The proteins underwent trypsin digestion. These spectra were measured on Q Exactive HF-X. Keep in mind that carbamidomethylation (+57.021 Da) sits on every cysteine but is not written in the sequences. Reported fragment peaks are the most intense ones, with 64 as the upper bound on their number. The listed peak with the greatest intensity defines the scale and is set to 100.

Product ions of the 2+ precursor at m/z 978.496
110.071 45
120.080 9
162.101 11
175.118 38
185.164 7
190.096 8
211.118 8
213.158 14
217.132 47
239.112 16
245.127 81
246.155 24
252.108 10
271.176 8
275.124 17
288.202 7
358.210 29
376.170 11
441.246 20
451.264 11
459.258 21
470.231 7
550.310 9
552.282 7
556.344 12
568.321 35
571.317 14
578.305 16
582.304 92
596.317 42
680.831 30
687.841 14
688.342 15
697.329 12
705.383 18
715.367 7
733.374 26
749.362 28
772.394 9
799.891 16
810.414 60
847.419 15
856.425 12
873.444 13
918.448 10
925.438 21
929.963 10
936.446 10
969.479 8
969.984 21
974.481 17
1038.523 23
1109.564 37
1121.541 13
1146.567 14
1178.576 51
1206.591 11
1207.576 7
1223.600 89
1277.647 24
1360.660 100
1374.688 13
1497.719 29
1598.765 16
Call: PFITHHNALDIDMYLR
Assignment confidence: very high
Elemental formula: C89H134N24O24S | Monoisotopic mass: 1954.9724 Da | Bond coverage: 15 of 15 | Measured neutral mass: 1954.977 Da | Residues whose order the peaks leave open: none
Explained peaks: y(1) 175.118, y(2) 288.202, y(3) 451.264, y(4) 582.304, y(5) 697.329, y(6) 810.414, y(7) 925.438, y(8) 1038.523, y(9) 1109.564, y(10) 1223.600, y(11) 1360.660, y(11)(2+) 680.831, y(12) 1497.719, y(12)(2+) 749.362, y(13) 1598.765, y(13)(2+) 799.891, y(14)(2+) 856.425, y(15)(2+) 929.963, b(2) 245.127, b(3) 358.210, b(4) 459.258, b(5) 596.317, b(6) 733.374, b(7) 847.419, b(8) 918.448, b(10) 1146.567, b(12)(2+) 687.841, y(2)-NH3 271.176, b(4)-H2O 441.246, b(5)-H2O 578.305, b(6)-H2O 715.367, a(2) 217.132, a(5) 568.321, a(6) 705.383, p-H2O(2+) 969.479, p-NH3(2+) 969.984, internal TH-CO 211.118, internal TH 239.112, internal HN 252.108, internal HH 275.124, internal THH 376.170, imm H 110.071, imm F 120.080, b(12)(2+) iso1 688.342